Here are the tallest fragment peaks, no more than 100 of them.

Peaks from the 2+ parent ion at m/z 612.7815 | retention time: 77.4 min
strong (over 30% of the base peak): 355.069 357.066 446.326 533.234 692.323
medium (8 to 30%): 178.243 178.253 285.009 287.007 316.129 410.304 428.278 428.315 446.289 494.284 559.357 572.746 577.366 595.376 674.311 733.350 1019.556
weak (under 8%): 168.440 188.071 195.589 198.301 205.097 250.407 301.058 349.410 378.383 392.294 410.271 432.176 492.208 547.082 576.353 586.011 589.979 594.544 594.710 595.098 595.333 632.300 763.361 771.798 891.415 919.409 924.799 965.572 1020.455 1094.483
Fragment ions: 205.10 y1 +W; 533.23 y4 +AQE; 632.30 y5 +V; 733.35 y6 +T; 492.21 b4; 692.32 b6 +TV; 763.36 b7 +A; 891.42 b8 +Q; 1020.46 b9 +E; 316.13 y2-18; 674.31 b6-18
Candidate sequences:
- NTFETVAQEW (confident)
Calculated mass: 1223.5459 Da
Protein match: Probable helicase senataxin (SETX, Q7Z333)
Position in protein: 1754-1763
Taxon: Homo sapiens

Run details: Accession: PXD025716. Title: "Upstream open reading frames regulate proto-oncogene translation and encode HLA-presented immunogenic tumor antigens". Sample origin: Homo sapiens. Conditions of this sample: material: CD34-enriched hematopoietic progenitor cells from mobilized blood; clinical group: benign (no hematological malignancy); extract: HLA class I peptides (W6/32 immunoaffinity); method: nano-LC-MS/MS, Orbitrap Fusion Lumos, CID, positive. A protease was not used on the sample before the peptides were measured. MS2 fragmentation method: CID.